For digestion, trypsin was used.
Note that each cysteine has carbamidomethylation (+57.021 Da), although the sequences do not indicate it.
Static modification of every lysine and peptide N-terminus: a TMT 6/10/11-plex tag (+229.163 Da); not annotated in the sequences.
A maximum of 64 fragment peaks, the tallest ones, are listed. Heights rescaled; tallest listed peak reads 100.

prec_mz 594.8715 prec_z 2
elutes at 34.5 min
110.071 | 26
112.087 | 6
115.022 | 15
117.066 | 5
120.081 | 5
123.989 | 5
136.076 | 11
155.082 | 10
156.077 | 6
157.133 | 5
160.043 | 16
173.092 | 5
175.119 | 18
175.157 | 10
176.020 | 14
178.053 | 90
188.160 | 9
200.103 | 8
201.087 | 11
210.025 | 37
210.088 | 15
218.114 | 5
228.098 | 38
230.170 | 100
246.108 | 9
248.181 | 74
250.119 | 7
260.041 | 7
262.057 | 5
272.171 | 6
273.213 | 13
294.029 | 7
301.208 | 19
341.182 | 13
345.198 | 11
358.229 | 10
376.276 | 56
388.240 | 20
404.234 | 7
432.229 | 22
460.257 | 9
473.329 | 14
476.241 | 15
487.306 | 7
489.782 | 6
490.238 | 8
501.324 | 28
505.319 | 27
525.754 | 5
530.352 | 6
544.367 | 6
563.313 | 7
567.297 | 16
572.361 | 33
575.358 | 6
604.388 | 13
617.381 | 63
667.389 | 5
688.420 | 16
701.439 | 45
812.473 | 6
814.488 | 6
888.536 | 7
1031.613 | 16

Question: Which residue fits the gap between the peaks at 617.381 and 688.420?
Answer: The difference is 71.039, which corresponds to alanine (A), residue mass 71.037.

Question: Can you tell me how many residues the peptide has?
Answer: Peptide length = 8 residues.

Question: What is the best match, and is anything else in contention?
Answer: ASLAPGSK, 0.95

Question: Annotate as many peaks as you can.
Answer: {"intact tag": 230.170, "a1": 273.213, "b1": 301.208, "y1": 376.276, "b2": 388.240, "a3": 473.329, "b3": 501.324, "a4": 544.367, "b4": 572.361, "y4": 617.381, "y5": 688.420, "y7": 888.536}